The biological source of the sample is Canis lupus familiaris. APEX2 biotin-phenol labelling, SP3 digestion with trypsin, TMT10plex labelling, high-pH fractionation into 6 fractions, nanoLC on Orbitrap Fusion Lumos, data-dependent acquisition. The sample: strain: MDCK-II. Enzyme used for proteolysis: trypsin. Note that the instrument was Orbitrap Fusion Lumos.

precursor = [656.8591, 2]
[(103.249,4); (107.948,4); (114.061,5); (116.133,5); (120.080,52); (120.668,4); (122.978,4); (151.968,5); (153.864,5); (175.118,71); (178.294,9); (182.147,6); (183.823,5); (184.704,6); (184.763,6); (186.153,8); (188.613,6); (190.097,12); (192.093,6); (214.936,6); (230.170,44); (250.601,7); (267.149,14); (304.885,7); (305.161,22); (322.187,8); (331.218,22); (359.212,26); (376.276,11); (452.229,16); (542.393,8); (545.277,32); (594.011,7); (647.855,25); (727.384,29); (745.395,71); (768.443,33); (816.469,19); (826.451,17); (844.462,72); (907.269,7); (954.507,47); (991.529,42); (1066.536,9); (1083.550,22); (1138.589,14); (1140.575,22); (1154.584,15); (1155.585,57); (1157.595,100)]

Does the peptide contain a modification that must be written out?
Yes, it has a TMT 6/10/11-plex tag on the N-terminus.

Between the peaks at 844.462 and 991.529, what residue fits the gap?
Between the peaks lies a gap of 147.067, matching phenylalanine (F), for which the residue mass is 147.068.

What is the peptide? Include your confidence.
(tmt)-EGELSVFFR (confidence 0.99)

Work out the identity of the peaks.
175.118 y1 +R, 322.187 y2 +F, 768.443 y6, 954.507 y8 +GE, 359.212 b1 +(tmt)-E, 545.277 b3 +GE, 745.395 b5 +LS, 844.462 b6 +V, 991.529 b7 +F, 1138.589 b8 +F, 305.161 y2-NH3, 452.229 y3-NH3, 727.384 b5-H2O, 826.451 b6-H2O, 331.218 a1, 816.469 a6, 647.855 precursor-H2O++, 120.080 imm(F), 230.170 cleaved tag

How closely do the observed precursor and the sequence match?
The error is +0.8 ppm relative to the theoretical m/z of 656.8586.

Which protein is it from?
Ubiquitin carboxyl-terminal hydrolase (MINDY1, A0A8C0SCL4), residues 305 to 313.

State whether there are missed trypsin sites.
It has none.

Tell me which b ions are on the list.
b1, b3, b5, b6, b7 and b8.